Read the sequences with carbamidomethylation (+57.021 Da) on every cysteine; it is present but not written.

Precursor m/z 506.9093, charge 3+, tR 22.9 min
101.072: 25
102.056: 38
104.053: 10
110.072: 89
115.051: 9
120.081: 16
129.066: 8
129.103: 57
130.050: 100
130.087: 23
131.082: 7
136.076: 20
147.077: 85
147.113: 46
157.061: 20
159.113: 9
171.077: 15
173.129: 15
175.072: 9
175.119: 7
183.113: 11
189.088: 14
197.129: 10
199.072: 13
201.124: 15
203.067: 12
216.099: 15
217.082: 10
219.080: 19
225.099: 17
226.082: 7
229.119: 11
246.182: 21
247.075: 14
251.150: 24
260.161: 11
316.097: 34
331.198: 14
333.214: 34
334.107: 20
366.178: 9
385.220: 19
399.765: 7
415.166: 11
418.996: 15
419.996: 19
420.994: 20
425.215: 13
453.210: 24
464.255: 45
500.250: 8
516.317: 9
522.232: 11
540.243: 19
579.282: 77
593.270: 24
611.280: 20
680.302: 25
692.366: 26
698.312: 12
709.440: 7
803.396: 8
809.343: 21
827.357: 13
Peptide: SDLHSASEIDMSVK (confidence 99%)
Modifications: none
Error: +1.9 ppm
Cleavages seen: 11 of 13
Protein: Sodium-dependent phosphate transporter 1 (SLC20A1, Q8WUM9)
Residues: 472-485
Precursor neutral mass: 1517.706 Da
Residues whose order the peaks leave open: S1-D2, L3-H4
Annotation:
Imm-E	102.056
Imm-M	104.053
Imm-H	110.072
y1-H2O	129.103
y1-NH3	130.087
y1	147.113
a2	175.072
internal SE-CO	189.088
internal SE-H2O	199.072
internal DL-CO	201.124
b2	203.067
internal SE	217.082
internal MS	219.080
internal HS	225.099
internal DL	229.119
y2	246.182
internal DM	247.075
internal LH	251.150
internal DMS-H2O	316.097
y3	333.214
internal DMS	334.107
internal DLH	366.178
a4	425.215
b4	453.210
y4	464.255
b5-H2O	522.232
b5	540.243
y5	579.282
b6-H2O	593.270
b6	611.280
b7-H2O	680.302
y6	692.366
b7	698.312
y7-H2O	803.396
b8-H2O	809.343
b8	827.357

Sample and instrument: The sample analysed here came from Homo sapiens. Sample conditions: strain: EBV-transformed B-lymphoblastoid cell line; material: cells; medium: RPMI with 10% fetal calf serum; extract: HLA-DQ bound peptides, anti-DQ affinity purification and acid elution; method: nano-LC C18, Q Exactive data-dependent acquisition, positive mode. Acquired with HCD fragmentation.